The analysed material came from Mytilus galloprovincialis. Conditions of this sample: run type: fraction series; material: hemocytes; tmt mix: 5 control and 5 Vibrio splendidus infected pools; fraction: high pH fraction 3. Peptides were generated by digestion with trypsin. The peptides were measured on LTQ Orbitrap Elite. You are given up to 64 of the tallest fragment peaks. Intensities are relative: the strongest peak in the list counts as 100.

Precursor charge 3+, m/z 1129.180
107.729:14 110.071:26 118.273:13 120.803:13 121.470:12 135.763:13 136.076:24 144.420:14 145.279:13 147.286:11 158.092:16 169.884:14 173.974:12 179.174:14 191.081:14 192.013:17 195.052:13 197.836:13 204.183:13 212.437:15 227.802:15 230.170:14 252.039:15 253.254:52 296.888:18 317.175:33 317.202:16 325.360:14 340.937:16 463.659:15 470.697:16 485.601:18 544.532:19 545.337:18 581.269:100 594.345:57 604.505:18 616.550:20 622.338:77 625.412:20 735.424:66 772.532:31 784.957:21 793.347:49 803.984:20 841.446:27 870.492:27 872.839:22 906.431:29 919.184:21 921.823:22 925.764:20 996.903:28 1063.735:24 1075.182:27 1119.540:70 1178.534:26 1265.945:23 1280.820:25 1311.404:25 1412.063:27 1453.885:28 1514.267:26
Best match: [TMT6plex]-STGFIYWDDEDNANANSHGGVLPDGEYGR (90%)
Mods: a TMT 6/10/11-plex tag on the N-terminus | Molecular formula: C144[13C]4H210N39[15N]O52 | Calculated monoisotopic mass: 3384.5122 Da | Intensity explained: 35% | Bonds covered: 7 of 28 | From protein: Apextrin C-terminal domain-containing protein (AM593_08842, A0A3L5TSM3) | Position in protein: 106-134 | Observed mass: 3384.518 Da | Peptide ends: one end was not made by the enzyme
Peak annotations:
110.071 → imm. H
136.076 → imm. Y
158.092 → y1-17
230.170 → whole tag
317.202 → b1
581.269 → y5
594.345 → a4
622.338 → b4
735.424 → b5
793.347 → y7
906.431 → y8
1119.540 → y11